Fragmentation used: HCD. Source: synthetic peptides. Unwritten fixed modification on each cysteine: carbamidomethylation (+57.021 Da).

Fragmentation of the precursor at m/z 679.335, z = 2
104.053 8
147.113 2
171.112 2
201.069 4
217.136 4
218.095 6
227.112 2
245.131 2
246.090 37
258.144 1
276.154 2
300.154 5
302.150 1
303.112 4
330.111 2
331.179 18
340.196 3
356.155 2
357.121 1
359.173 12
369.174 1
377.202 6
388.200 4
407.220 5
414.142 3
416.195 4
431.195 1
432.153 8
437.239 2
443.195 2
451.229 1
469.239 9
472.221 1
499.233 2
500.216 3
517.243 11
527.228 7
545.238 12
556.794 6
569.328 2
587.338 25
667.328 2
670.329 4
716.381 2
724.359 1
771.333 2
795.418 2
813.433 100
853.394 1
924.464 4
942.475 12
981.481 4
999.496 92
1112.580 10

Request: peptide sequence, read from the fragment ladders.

Precursor m/z 679.335, charge 2+, neutral mass 1356.655 Da.

y-ion series, C-terminus onward, starting at 19.018 (water plus a proton):
y1 147.113: +128.095 = K
y2 276.154: +129.041 = E
y3 377.202: +101.048 = T
y5 587.338: +210.136 = tentatively L/I + P, order unknown
y6 716.381: +129.043 = E
y7 813.433: +97.052 = P
y8 942.475: +129.042 = E
y9 999.496: +57.021 = G
y10 1112.580: +113.084 = L/I
How far from the last y ion to MH+? 245.08 = tentatively M + N, order unknown

The b series is read from the N-terminus and starts from a proton (1.007):
b? 246.090: +245.083 = tentatively M + N, order unknown
b? 359.173: +113.083 = L/I
b? 416.195: +57.022 = G
b? 545.238: +129.043 = E
b? 771.333: +226.095 = tentatively E + P, order unknown

That gives {245.083}LGEPE{210.136}TEK; these steps do not settle the rest. L = Leu or Ile.

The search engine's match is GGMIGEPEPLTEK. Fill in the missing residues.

245.083 Da is GGM, whose residues add up to 245.083.
210.136 Da is PL, whose residues add up to 210.137.
The whole peptide comes to 1356.660 Da, against 1356.655 measured.

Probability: 99%
Annotated peaks:
mz,ion
147.11,y(1)
276.15,y(2)
377.20,y(3)
587.34,y(5)
716.38,y(6)
813.43,y(7)
407.22,y(7)++
942.48,y(8)
999.50,y(9)
1112.58,y(10)
556.79,y(10)++
246.09,b(3)
359.17,b(4)
416.20,b(5)
545.24,b(6)
771.33,b(8)
258.14,y(2)-H2O
569.33,y(5)-H2O
795.42,y(7)-H2O
924.46,y(8)-H2O
527.23,b(6)-H2O
218.10,a(3)
331.18,a(4)
388.20,a(5)
517.24,a(6)
670.33,precursor-H2O++
171.11,internal IG
217.14,internal MI-CO
245.13,internal MI
300.15,internal IGE
431.20,internal MIGE
437.24,internal PEPL
667.33,internal PEPLTE
104.05,imm(M)